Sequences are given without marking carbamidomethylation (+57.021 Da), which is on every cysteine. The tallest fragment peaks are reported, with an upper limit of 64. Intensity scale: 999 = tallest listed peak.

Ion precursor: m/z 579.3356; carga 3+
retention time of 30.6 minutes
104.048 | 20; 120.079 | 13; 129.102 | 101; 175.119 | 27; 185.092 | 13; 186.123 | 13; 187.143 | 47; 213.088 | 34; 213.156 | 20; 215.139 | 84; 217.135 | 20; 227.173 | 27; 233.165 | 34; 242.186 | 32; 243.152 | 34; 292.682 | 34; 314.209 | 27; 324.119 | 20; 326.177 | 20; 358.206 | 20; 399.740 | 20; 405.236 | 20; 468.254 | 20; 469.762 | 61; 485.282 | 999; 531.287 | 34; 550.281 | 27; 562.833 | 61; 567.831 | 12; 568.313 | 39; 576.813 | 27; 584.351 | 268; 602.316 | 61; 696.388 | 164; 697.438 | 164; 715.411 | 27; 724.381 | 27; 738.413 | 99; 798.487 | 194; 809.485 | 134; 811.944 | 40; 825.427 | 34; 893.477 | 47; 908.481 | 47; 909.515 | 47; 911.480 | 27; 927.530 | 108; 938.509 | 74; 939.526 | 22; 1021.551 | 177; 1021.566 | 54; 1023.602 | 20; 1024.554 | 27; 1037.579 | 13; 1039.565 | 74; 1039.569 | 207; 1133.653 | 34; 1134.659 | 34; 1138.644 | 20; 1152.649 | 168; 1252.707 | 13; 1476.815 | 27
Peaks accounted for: 175.12 = y1 | 185.09 = internal-PD-28 | 187.14 = internal-TL-28 | 213.09 = internal-PD | 215.14 = internal-TL | 242.19 = b2 | 292.68 = y5^2 | 314.21 = internal-TLV | 399.74 = y7^2 | 405.24 = b7^2 | 468.25 = y4-17 | 469.76 = b8^2 | 485.28 = y4 | 567.83 = b10-18^2 | 568.31 = b10-17^2 | 584.35 = y5 | 696.39 = b6 | 697.44 = y6 | 798.49 = y7 | 809.49 = b7 | 811.94 = y14^2 | 909.52 = y8-18 | 927.53 = y8 | 938.51 = b8 | 1021.55 = b9-18 | 1023.60 = y9-17 | 1039.57 = b9 | 1134.66 = b10-18 | 1152.65 = b10 | 1476.82 = y13-18
Top hit: LKEPDLLETLVPNVR
Probability: 99%
Chemical formula: C78H134N20O24; Matched intensity: 72%; Residues whose order the peaks leave open: E3-L6, P12-V14

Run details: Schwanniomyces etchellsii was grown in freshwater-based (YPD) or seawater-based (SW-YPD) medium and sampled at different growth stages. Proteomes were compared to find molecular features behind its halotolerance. Experimental condition: organism: Schwanniomyces etchellsii; strain: CECT 11406; material: yeast cells. The sample was digested using trypsin. The measurements were made on TripleTOF 6600+.